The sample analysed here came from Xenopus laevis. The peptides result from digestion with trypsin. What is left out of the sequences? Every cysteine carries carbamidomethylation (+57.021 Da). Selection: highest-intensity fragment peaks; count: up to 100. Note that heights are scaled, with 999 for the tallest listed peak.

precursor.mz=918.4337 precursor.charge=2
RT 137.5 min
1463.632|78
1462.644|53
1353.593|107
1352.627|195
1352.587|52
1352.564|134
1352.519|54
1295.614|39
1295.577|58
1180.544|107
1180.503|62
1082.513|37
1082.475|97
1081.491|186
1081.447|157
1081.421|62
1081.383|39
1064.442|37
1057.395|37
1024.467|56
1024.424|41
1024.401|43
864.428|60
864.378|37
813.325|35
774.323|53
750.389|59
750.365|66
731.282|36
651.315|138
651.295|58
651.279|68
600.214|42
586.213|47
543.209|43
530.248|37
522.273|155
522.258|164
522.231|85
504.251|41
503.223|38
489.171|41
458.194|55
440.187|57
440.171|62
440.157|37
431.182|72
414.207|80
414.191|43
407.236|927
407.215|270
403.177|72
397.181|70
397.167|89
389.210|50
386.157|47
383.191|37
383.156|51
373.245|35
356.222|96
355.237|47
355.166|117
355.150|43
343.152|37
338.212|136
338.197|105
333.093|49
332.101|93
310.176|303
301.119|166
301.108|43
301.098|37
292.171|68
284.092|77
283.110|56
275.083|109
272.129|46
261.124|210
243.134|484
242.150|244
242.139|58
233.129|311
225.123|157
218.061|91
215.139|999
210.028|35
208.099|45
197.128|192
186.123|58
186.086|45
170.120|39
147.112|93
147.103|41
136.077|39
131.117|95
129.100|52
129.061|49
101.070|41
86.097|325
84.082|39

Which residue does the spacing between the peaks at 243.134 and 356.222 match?
Observed 113.088, residue mass 113.084, matched to leucine or isoleucine (L/I).

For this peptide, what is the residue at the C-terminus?
The residue is lysine (K).

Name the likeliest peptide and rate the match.
1) EILQGDVGCNVEDPYK (secure, 99%)

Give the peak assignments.
- a2, 215.139
- y3, 407.236
- b2, 243.134
- immonium L/I, 86.097
- internal PY-28, 233.129
- y2, 310.176
- internal LQ, 242.150
- internal PY, 261.124
- internal QGD, 301.119
- y4, 522.258
- b2-18, 225.123
- y9, 1081.447
- b3-18, 338.212
- internal CN, 275.083
- y10, 1180.544
- b3, 356.222
- y1, 147.112
- internal GCN, 332.101
- internal GC, 218.061
- y13-17, 1463.632
- y2-18, 292.171
- y6, 750.365
- y7, 864.428
- y5, 651.295
- y11, 1295.577
- internal NVED, 458.194
- y13-18, 1462.644
- y12, 1352.587
- y1-18, 129.100
- internal ILQ, 355.237
- internal GDV, 272.129
- internal QG, 186.086
- immonium Q, 101.070
- y4-18, 504.251
- y8, 1024.424
- immonium Y, 136.077
- immonium K-17, 84.082
- y9-17, 1064.442

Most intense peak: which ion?
The m/z 215.139 peak is a2, meaning the first 2 residues (EI), charge 1+, minus CO.

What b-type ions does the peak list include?
b2 and b3.

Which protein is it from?
Cofilin-1-B (cfl1-b, P45593), residues 54 to 69.

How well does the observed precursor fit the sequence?
Expected m/z 918.4276; deviation +6.6 ppm.